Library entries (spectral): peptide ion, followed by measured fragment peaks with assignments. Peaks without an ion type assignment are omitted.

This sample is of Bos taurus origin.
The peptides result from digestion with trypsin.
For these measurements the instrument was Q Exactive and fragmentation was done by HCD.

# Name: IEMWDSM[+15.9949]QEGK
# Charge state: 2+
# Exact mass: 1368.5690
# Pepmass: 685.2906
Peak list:
147.113 / 41 <y1>
215.138 / 53 <a2>
243.133 / 100 <b2>
374.175 / 19 <b3>
695.306 / 29 <y6>
810.331 / 49 <y7>
996.408 / 46 <y8>
1127.459 / 33 <y9>
Confidence: 99%

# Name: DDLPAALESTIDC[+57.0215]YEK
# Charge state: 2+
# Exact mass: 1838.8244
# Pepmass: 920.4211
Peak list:
141.102 / 19 <PA-CO internal>
147.113 / 55 <y1>
169.097 / 28 <PA internal>
231.062 / 24 <b2>
240.134 / 65 <PAA internal>
258.143 / 15 <y2-H2O>
344.144 / 26 <b3>
353.220 / 29 <LPAA internal>
482.262 / 27 <PAALE internal>
583.274 / 28 <b6>
599.252 / 38 <y4>
714.278 / 28 <y5>
748.851 / 99 <y13^2>
827.365 / 22 <y6>
911.423 / 16 <precursor-H2O^2>
912.440 / 17 <b9>
928.415 / 24 <y7>
1015.443 / 76 <y8>
1144.483 / 100 <y9>
1257.564 / 94 <y10>
1328.617 / 58 <y11>
1399.641 / 30 <y12>
1496.680 / 63 <y13>
Confidence: 99%